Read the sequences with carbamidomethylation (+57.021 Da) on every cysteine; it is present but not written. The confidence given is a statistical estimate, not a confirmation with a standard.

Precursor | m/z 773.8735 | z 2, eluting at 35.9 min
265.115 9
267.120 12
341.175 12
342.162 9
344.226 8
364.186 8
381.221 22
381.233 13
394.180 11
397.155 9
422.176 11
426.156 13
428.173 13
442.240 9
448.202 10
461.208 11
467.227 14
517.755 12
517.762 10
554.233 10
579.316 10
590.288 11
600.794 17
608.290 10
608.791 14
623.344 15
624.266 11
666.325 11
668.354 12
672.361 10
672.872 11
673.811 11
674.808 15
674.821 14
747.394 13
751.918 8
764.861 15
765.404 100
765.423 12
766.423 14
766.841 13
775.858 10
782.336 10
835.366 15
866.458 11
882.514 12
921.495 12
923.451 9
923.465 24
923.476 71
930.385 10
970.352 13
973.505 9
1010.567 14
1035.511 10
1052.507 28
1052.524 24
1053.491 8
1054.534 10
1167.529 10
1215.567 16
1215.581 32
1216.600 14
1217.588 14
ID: TVMYEGTPTWPHK
Conf.: 99%
Elemental formula: C71H103N17O20S
Monoisotopic mass: 1545.7286 Da
Precursor mass error: +2.5 ppm
Intensity explained: 39%
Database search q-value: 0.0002
Taxon: Candidatus Lokiarchaeum
Precursor neutral mass: 1545.732 Da
Assigned peaks:
265.115 9 [?]
267.120 12 [?]
341.175 12 [?]
342.162 9 [?]
344.226 8 [?]
364.186 8 [?]
381.221 22 [y3]
381.233 13 [?]
394.180 11 [internal VMY]
397.155 9 [?]
422.176 11 [?]
426.156 13 [?]
428.173 13 [?]
442.240 9 [?]
448.202 10 [?]
461.208 11 [?]
467.227 14 [?]
517.755 12 [y9-H2O^2+]
517.762 10 [?]
554.233 10 [?]
579.316 10 [?]
590.288 11 [?]
600.794 17 [?]
608.290 10 [y10^2+]
608.791 14 [y10^2+ isotope]
623.344 15 [?]
624.266 11 [b5]
666.325 11 [?]
668.354 12 [y5]
672.361 10 [?]
672.872 11 [?]
673.811 11 [y11^2+]
674.808 15 [?]
674.821 14 [?]
747.394 13 [y6-H2O]
751.918 8 [?]
764.861 15 [parent-H2O^2+]
765.404 100 [y6]
765.423 12 [?]
766.423 14 [?]
766.841 13 [?]
775.858 10 [?]
782.336 10 [b7]
835.366 15 [?]
866.458 11 [y7]
882.514 12 [?]
921.495 12 [?]
923.451 9 [?]
923.465 24 [?]
923.476 71 [y8]
930.385 10 [?]
970.352 13 [?]
973.505 9 [?]
1010.567 14 [?]
1035.511 10 [?]
1052.507 28 [?]
1052.524 24 [y9]
1053.491 8 [?]
1054.534 10 [?]
1167.529 10 [?]
1215.567 16 [?]
1215.581 32 [y10]
1216.600 14 [?]
1217.588 14 [?]

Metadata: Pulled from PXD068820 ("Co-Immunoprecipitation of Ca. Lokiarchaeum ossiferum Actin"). Source species: Candidatus Lokiarchaeum ossiferum. Experimental condition: material: formaldehyde-crosslinked cell lysate; treatment: anti-Lokiactin antibody pull-down; extract: immunoprecipitation, on-bead digest. Proteins were digested with trypsin. MS/MS acquired on timsTOF HT.